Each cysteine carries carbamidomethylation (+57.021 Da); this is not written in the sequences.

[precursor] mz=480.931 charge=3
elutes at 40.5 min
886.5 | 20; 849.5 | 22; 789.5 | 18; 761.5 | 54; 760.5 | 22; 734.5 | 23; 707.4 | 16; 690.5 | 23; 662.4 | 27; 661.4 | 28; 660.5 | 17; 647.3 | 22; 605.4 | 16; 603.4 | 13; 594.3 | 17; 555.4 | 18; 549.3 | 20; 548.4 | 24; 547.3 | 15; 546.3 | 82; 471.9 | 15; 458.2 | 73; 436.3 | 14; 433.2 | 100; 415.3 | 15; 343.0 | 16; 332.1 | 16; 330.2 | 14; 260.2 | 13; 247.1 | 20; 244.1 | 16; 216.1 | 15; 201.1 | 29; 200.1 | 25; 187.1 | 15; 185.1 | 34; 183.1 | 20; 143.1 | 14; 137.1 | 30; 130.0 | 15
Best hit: IK[Label:13C(6)15N(2)]NEVDSTLTFR[Label:13C(6)15N(4)], probability 0.99
PTMs: a heavy SILAC label on K2 and a heavy SILAC label on R12
Calculated mass: 1439.7739 Da
Bond coverage: 8 of 11
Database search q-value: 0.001
Protein match: Succinate dehydrogenase [ubiquinone] iron-sulfur subunit, mitochondrial (SDHB, P21912)
Location: 79-90
Taxon: Homo sapiens
Observed mass: 1439.771 Da
Residues the ladder does not order: I1-E4
Fragment ions: 433.2 -> y3; 546.3 -> y4; 185.1 -> y1; 849.5 -> y7; 647.3 -> y5; 247.1 -> b4 2+; 555.4 -> b10 2+; 332.1 -> y2; 707.4 -> b6; 547.3 -> y4 isotope

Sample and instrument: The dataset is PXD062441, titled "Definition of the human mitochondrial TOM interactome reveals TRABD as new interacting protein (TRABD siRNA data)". This one is from Homo sapiens. Conditions of this sample: strain: HEK293 Flp-In T-REx; material: whole cell lysate; medium: SILAC DMEM high glucose with 10% dialyzed FBS; time: 72 h after siRNA transfection; silac mix: TRABD siRNA versus non-targeting siRNA. The proteins were cleaved with trypsin. Instrument: Orbitrap Ascend, HCD. Fragments were measured at unit resolution, so match them within 0.5 m/z.